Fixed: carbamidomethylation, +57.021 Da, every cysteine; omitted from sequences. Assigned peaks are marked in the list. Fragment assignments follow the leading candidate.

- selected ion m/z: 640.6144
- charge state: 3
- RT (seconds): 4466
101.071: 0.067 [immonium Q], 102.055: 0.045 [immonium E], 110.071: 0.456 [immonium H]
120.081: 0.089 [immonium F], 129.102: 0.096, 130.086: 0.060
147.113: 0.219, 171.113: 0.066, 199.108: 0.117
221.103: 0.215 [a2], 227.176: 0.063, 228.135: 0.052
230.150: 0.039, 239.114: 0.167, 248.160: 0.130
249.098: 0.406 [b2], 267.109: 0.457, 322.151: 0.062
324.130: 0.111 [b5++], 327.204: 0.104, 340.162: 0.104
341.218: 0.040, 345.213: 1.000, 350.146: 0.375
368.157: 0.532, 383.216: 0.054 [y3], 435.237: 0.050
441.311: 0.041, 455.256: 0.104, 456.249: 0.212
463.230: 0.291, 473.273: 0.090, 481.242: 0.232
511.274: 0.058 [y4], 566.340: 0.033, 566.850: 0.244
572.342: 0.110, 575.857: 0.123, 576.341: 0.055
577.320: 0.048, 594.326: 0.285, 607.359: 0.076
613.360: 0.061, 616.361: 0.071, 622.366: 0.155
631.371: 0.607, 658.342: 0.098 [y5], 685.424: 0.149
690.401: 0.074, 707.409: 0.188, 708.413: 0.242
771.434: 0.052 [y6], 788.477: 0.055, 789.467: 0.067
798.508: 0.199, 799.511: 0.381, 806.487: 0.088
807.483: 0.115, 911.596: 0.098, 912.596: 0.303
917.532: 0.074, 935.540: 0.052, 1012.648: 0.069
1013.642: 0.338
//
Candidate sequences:
  [Gln->pyro-Glu]-QHPDWEDEELFQHAR, probability 0.90
Formula: C85H114N24O28
Bonds covered: 6 of 14
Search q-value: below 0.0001

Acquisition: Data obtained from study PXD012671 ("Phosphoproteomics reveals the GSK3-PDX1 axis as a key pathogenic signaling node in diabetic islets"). Species in the dataset: Homo sapiens and Mus musculus. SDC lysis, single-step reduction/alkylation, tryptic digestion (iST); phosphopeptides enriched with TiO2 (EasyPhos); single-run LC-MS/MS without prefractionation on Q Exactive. Experimental condition: material: pancreatic islets. The peptides result from digestion with trypsin. Fragment spectra were generated by HCD and measured on Q Exactive.